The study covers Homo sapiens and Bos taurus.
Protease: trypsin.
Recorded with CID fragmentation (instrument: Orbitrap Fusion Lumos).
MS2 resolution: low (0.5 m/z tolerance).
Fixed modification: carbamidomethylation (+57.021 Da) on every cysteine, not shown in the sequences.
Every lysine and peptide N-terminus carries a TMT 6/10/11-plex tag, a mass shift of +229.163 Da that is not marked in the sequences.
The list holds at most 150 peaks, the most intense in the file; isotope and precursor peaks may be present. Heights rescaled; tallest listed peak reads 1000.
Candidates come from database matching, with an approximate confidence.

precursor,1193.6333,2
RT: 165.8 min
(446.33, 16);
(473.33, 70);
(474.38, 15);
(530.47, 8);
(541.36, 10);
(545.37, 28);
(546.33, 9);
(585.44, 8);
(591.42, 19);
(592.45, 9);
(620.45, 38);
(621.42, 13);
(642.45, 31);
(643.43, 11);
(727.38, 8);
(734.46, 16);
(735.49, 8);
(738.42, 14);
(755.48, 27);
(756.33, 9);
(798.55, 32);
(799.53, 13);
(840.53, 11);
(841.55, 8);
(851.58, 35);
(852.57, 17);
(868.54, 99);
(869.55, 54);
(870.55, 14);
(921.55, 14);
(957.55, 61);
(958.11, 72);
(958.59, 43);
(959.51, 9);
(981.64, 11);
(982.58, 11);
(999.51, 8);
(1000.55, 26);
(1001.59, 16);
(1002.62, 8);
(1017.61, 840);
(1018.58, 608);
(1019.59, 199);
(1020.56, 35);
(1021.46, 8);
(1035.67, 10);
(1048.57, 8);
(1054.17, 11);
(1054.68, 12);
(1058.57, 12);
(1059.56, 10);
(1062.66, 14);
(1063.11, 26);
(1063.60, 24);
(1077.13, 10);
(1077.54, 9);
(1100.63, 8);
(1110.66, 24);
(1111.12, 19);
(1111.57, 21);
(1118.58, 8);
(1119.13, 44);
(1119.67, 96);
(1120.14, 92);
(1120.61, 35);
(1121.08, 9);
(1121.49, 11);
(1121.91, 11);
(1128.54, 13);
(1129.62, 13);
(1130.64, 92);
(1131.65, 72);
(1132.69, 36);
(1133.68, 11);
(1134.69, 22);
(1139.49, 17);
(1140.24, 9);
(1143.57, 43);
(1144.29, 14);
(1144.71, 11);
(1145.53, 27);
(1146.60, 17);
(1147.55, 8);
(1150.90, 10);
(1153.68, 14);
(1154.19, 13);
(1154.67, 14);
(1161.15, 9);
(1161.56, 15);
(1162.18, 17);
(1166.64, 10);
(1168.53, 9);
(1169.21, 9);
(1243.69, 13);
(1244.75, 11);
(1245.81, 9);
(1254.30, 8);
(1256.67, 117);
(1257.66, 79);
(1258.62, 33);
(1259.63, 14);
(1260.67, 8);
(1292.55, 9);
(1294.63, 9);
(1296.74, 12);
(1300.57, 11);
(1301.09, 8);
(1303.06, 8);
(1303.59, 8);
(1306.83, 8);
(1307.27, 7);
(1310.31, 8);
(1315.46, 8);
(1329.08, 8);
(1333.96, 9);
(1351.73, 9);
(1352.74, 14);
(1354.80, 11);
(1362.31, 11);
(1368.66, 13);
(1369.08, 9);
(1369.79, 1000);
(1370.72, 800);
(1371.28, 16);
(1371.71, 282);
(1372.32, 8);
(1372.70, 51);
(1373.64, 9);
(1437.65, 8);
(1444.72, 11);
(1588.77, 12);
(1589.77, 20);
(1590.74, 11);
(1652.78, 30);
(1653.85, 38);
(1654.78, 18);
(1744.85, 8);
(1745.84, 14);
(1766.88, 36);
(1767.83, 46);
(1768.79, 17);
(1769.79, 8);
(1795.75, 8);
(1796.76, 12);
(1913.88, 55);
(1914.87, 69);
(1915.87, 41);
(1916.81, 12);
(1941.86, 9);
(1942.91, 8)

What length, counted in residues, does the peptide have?
19 residues.

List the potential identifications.
SEPVGVCGQIIPWNFPLLM
Assignment confidence: very strong

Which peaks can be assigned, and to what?
473.33 is y4; 620.45 is y5; 1017.61 is y8; 1130.64 is y9; 642.45 is b4; 798.55 is b6; 1143.57 is b9; 1256.67 is b10; 1369.79 is b11; 1652.78 is b13; 1766.88 is b14; 1913.88 is b15; 1000.55 is y8-NH3; 474.38 is y4 iso1; 621.42 is y5 iso1; 643.43 is b4 iso1; 799.53 is b6 iso1; 1001.59 is y8-NH3 iso1; 1018.58 is y8 iso1; 1131.65 is y9 iso1; 1257.66 is b10 iso1; 1370.72 is b11 iso1; 1653.85 is b13 iso1; 1767.83 is b14 iso1; 1914.87 is b15 iso1